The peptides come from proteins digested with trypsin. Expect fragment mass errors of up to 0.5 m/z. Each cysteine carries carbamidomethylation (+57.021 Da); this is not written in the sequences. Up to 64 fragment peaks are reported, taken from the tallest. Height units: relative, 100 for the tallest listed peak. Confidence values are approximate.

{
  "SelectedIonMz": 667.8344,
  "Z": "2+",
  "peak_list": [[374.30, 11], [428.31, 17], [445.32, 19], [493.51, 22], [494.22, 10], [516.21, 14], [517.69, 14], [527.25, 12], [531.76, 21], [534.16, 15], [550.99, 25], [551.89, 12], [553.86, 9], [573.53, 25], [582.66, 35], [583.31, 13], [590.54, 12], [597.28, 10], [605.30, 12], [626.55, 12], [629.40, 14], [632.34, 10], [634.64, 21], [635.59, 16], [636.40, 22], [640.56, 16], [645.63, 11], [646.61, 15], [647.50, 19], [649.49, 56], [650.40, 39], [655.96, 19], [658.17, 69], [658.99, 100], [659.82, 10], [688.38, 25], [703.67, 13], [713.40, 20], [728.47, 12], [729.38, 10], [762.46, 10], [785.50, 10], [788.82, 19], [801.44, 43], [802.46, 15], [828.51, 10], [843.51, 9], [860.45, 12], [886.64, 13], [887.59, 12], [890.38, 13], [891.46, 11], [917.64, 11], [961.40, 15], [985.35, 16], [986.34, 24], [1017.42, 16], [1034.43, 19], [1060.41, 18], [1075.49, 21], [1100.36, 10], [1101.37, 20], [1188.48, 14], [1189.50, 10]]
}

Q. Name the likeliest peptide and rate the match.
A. GLM[+15.9949]SELDQAVQK [very strong, 99%]

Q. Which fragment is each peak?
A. 374.30 is y3, 428.31 is y4-NH3, 445.32 is y4, 516.21 is b5-H2O, 534.16 is b5, 573.53 is y5, 582.66 is y10++, 629.40 is b6-H2O, 647.50 is b6, 658.99 is p-H2O++, 688.38 is y6, 762.46 is b7, 801.44 is y7, 802.46 is y7 isotope, 890.38 is b8, 961.40 is b9, 1017.42 is y9, 1060.41 is b10, 1188.48 is b11, 1189.50 is b11 isotope

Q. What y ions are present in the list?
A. y3, y4, y5, y6, y7, y9 and y10.